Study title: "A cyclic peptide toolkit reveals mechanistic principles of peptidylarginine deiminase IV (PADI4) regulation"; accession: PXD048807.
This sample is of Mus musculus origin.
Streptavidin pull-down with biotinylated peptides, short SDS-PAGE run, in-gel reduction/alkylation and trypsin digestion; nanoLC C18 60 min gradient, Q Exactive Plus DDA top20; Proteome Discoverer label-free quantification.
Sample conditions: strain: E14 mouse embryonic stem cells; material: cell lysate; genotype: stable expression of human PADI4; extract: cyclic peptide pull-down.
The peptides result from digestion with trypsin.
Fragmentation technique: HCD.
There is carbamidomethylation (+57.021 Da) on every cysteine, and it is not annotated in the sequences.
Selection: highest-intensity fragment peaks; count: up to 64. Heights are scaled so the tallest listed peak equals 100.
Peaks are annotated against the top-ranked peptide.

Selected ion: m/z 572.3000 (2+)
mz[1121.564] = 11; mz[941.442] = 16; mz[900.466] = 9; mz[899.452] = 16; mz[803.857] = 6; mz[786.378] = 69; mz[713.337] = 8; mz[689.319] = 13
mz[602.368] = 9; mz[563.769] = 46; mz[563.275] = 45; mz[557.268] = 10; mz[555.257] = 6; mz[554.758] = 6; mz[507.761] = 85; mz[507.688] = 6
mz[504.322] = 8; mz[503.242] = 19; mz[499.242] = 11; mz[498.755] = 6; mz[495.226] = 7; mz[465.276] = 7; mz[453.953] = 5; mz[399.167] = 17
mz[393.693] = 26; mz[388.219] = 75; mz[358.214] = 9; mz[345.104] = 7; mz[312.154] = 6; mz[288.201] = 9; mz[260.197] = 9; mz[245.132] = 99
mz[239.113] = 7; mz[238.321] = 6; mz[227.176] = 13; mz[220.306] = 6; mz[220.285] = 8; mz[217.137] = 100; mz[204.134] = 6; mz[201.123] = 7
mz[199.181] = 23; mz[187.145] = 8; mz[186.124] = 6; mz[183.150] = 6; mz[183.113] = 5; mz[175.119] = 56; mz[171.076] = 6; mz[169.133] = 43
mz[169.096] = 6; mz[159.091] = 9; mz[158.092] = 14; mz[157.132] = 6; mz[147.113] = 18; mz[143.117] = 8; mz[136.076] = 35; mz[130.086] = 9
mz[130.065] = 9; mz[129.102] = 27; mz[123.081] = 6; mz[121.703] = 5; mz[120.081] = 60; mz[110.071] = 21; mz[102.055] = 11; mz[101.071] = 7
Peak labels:
m/z 147.113: y(1) +K
m/z 204.134: y(2) +G
m/z 388.219: y(4) +PS
m/z 503.242: y(5) +D
m/z 689.319: y(6) +W
m/z 786.378: y(7) +P
m/z 393.693: y(7)++
m/z 899.452: y(8) +L
m/z 245.132: b(2) +IM
m/z 358.214: b(3) +L
m/z 129.102: y(1)-H2O
m/z 130.086: y(1)-NH3
m/z 186.124: y(2)-H2O
m/z 217.137: a(2)
m/z 399.167: PWD internal
m/z 159.091: immonium W
Leading candidate: IMLPWDPSGK (confidence 90%)
PTMs: none
Elemental formula: C53H82N12O14S
Calculated monoisotopic mass: 1142.5794 Da
Precursor mass error: +5.3 ppm
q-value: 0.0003
Precursor neutral mass: 1142.585 Da
Residues whose order the peaks leave open: I1-M2, P7-S8